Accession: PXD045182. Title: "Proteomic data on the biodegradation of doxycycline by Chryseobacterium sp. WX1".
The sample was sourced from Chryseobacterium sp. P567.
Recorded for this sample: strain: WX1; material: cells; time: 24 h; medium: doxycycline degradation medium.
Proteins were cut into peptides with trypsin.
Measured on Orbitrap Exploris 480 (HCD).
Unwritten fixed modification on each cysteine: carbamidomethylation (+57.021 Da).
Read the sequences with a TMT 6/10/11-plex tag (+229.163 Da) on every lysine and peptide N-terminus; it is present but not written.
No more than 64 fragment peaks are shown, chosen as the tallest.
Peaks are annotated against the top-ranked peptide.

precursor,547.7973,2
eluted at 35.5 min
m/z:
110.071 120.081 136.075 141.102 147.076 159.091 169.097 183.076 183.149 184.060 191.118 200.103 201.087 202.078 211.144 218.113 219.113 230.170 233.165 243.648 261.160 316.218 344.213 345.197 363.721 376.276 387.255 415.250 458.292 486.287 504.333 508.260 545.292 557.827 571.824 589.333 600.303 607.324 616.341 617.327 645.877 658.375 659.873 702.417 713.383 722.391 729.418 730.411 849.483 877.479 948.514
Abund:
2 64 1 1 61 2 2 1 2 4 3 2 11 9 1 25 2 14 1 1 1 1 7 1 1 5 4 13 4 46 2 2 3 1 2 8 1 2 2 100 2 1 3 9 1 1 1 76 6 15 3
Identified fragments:
| m/z | ion |
|---|---|
| 147.076 | y1 |
| 218.113 | y2 |
| 344.213 | b1 |
| 415.250 | b2 |
| 486.287 | b3 |
| 617.327 | b4 |
| 730.411 | b5 |
| 877.479 | b6 |
| 948.514 | b7 |
| 200.103 | y2-18 |
| 201.087 | y2-17 |
| 600.303 | b4-17 |
| 713.383 | b5-17 |
| 316.218 | a1 |
| 387.255 | a2 |
| 458.292 | a3 |
| 589.333 | a4 |
| 702.417 | a5 |
| 849.483 | a6 |
| 191.118 | int FA-28 |
| 219.113 | int FA |
| 233.165 | int LF-28 |
| 261.160 | int LF |
| 120.081 | immonium F |
| 230.170 | intact tag |
Suggested sequence: NAAMLFAQ
Probability correct: 99%
Runners-up: none found
Chemical formula: C46[13C]4H80N11[15N]O13S; Error: +0.7 ppm; Matched intensity: 90%; Backbone bonds with an ion: 7 of 7; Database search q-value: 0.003; Precursor neutral mass: 1093.580 Da; Specificity: one end was not made by the enzyme; Residues whose order the peaks leave open: none